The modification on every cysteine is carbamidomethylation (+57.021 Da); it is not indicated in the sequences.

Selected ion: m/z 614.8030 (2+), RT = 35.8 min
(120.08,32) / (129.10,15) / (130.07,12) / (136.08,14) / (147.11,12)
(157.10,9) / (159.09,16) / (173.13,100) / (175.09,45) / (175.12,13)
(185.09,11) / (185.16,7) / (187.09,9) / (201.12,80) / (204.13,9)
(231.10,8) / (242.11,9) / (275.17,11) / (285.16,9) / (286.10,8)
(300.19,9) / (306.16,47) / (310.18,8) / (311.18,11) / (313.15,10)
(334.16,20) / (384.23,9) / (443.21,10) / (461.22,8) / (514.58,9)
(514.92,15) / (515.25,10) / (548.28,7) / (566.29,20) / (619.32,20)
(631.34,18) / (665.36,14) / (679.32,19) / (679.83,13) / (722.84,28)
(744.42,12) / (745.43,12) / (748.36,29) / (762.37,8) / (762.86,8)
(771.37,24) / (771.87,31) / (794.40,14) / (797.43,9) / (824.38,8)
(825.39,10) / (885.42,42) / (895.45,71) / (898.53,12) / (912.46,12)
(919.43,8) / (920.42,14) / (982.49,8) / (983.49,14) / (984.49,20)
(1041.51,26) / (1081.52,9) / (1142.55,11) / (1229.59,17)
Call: FWTEVYQGAK
Match confidence: 0.99
PTMs: none; Chemical formula: C59H81N13O16; Theoretical neutral mass: 1227.5924 Da; Precursor error: -0.8 ppm; Matched intensity: 32%; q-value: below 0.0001; Protein: Ribosome biogenesis protein BMS1 (BMS1, Q08965); Species: Saccharomyces cerevisiae; Measured neutral mass: 1227.591 Da; Order taken from the database: Y6-Q7, G8-A9
Peak assignments:
  147.11 y1
  275.17 y3
  566.29 y5
  665.36 y6
  794.40 y7
  895.45 y8
  1081.52 y9
  334.16 b2
  129.10 y1-H2O
  201.12 y2-NH3
  306.16 a2
  120.08 imm(F)
  136.08 imm(Y)
  159.09 imm(W)

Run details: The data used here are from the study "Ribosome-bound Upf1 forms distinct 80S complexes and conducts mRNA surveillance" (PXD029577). The sample derives from Saccharomyces cerevisiae. Conditions of this sample: method: Orbitrap Fusion Lumos, C-terminal FLAG tag dataset. Proteins were subjected to digestion with trypsin.